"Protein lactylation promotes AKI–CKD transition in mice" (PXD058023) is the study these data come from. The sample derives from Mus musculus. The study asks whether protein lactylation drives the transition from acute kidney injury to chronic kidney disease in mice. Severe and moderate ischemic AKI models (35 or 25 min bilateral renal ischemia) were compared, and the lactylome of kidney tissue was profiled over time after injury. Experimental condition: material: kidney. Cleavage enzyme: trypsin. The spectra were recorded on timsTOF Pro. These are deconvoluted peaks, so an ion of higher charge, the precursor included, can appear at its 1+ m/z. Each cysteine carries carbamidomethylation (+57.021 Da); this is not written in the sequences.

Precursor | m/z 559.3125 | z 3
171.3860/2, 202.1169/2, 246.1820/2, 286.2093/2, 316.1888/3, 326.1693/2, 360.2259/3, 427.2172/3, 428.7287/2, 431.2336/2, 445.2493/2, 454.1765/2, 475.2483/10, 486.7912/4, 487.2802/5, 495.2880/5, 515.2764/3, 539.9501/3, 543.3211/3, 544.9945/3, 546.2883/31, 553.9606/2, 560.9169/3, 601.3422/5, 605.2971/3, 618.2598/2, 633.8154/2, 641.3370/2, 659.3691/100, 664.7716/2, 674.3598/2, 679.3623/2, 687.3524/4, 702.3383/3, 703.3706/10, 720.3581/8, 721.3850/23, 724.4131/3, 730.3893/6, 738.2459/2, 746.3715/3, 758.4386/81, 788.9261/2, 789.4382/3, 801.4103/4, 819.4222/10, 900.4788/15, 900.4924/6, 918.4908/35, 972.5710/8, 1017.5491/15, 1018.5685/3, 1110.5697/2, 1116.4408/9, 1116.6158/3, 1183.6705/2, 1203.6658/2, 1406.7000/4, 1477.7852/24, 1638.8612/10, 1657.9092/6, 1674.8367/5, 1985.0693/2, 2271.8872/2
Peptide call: VVFEQTK[hydroxyisobutyryl]VIADNVK - 90%
Mods: hydroxyisobutyrylation on K7 | Chemical formula: C76H126N18O24 | Error: -2.1 ppm | Cleavages seen: 10 of 13 | Protein: Triosephosphate isomerase (Tpi1, P17751) | Taxon: Mus musculus | Observed mass: 1674.916 Da
Peaks accounted for:
ion	m/z
y6	659.3691
y7	758.4386
b7	918.4908
y5	546.2883
y12	1477.7852
b7-H2O	900.4788
b8	1017.5491
b4	475.2483
y8	972.5710
y12-H2O(2+)	730.3893
b10(2+)	601.3422
y8(2+)	486.7912
y3	360.2259
y2	246.1820
b10-H2O	1183.6705
y13(2+)	788.9261